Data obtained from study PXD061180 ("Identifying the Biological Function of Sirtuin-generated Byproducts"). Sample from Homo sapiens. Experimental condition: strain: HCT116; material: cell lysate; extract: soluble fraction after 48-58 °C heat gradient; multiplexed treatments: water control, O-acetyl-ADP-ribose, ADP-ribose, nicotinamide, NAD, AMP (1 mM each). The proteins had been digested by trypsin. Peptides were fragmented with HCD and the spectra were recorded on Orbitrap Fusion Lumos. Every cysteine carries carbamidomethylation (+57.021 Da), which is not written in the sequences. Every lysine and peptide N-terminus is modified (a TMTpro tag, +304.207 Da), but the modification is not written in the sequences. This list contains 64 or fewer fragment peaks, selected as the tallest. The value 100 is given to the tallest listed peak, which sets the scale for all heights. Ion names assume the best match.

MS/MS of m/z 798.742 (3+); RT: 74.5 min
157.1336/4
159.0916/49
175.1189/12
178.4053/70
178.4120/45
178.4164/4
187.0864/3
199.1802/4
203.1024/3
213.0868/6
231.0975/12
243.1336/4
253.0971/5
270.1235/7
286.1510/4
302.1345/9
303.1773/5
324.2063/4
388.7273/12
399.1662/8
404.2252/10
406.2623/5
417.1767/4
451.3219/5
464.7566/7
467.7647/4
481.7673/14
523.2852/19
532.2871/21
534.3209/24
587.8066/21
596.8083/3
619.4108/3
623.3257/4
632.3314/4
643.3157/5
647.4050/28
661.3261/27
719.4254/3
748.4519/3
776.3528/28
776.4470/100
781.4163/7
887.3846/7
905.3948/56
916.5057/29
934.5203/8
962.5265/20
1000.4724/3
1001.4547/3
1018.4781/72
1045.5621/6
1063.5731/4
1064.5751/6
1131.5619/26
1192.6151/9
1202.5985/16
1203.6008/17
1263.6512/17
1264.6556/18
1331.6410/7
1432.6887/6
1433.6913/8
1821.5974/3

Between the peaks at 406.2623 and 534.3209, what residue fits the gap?
Gap: 128.0586 | Match: glutamine (Q) | Residue mass: 128.0586

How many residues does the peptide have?
Number of residues: 17.

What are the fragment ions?
175.1189 y1 +R, 303.1773 y2 +Q, 404.2252 y3 +T, 532.2871 y4 +Q, 661.3261 y5 +E, 776.3528 y6 +D, 905.3948 y7 +E, 1018.4781 y8 +L, 1131.5619 y9 +I, 1202.5985 y10 +A, 1331.6410 y11 +E, 1432.6887 y12 +T, 406.2623 b1 +T, 534.3209 b2 +Q, 647.4050 b3 +L, 776.4470 b4 +E, 962.5265 b5 +W, 1063.5731 b6 +T, 1192.6151 b7 +E, 1263.6512 b8 +A, 286.1510 y2-NH3, 643.3157 y5-H2O, 887.3846 y7-H2O, 1000.4724 y8-H2O, 1001.4547 y8-NH3, 1045.5621 b6-H2O, 619.4108 a3, 748.4519 a4, 203.1024 internal-TE-CO, 213.0868 internal-TE-H2O, 231.0975 internal-TE, 243.1336 internal-LE, 302.1345 internal-TEA, 399.1662 internal-EWT-H2O, 417.1767 internal-EWT, 159.0916 Imm-W, 1203.6008 y10 isotope, 1264.6556 b8 isotope, 1433.6913 y12 isotope

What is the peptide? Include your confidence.
TQLEWTEAILEDEQTQR
Conf.: 99%
Could also be: none close